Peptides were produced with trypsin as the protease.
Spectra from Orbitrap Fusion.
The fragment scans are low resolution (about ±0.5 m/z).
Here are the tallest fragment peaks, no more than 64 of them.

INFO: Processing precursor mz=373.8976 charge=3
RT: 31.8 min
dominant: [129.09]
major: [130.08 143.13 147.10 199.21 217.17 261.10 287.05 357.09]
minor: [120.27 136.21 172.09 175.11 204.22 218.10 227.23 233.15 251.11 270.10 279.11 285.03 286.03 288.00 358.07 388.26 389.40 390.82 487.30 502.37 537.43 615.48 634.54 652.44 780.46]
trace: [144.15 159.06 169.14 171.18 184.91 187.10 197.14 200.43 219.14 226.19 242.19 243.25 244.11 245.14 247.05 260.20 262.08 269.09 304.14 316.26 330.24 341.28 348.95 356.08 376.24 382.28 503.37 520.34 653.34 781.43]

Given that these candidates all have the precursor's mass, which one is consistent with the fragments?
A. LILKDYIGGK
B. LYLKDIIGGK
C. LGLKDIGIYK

A
A count of matched b and y ions gives 11 for A, 6 for B and 5 for C.

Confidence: almost certain
Matched peaks:
129.09 → y1-H2O
136.21 → imm. Y
147.10 → y1
187.10 → y2-NH3
199.21 → a2
204.22 → y2
227.23 → b2
261.10 → y3
269.09 → y5(2+)
390.82 → y7(2+)
487.30 → b9(2+)
520.34 → y5-NH3
537.43 → y5
652.44 → y6
653.34 → y6 M+1
780.46 → y7
781.43 → y7 M+1